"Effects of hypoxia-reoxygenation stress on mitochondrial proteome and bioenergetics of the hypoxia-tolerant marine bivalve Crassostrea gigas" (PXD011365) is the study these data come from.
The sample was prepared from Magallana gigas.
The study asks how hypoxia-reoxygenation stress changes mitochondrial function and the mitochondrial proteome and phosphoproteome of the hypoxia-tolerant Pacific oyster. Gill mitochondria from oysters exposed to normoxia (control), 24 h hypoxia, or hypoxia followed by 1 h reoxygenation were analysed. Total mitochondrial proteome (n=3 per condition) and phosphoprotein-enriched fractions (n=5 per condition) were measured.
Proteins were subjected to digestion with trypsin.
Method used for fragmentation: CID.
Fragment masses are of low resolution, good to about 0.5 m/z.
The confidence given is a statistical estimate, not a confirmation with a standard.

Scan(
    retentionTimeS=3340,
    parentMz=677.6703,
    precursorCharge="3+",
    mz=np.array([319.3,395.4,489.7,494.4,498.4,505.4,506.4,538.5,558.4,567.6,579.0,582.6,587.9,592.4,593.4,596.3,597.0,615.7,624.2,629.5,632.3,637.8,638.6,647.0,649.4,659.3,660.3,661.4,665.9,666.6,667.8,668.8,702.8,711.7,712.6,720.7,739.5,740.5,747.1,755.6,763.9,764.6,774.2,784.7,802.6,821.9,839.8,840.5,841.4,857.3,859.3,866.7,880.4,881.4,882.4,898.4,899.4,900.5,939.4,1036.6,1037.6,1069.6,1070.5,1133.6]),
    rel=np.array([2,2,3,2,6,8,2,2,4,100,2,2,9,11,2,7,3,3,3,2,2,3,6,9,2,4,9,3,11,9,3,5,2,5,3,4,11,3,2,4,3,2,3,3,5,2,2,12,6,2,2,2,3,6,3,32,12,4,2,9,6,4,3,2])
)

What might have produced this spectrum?
ADLKGPDSNPPVTFSWSGR, probability 0.99

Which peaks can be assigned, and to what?
319.3 → y3
505.4 → y4
592.4 → y5
739.5 → y6
840.5 → y7
1036.6 → y9
1133.6 → y10
567.6 → y10++
802.6 → y15++
866.7 → y16++
582.6 → b6
898.4 → b9
498.4 → b10++
647.0 → b13++
506.4 → y4 M+1
593.4 → y5 M+1
740.5 → y6 M+1
841.4 → y7 M+1
899.4 → b9 M+1
1037.6 → y9 M+1

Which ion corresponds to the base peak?
It is y10++ at m/z 567.6: the last 10 residues (PPVTFSWSGR), charge 2+.

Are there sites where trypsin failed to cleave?
Yes: after K4 (1 in all).

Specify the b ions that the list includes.
b6, b9, b10 and b13.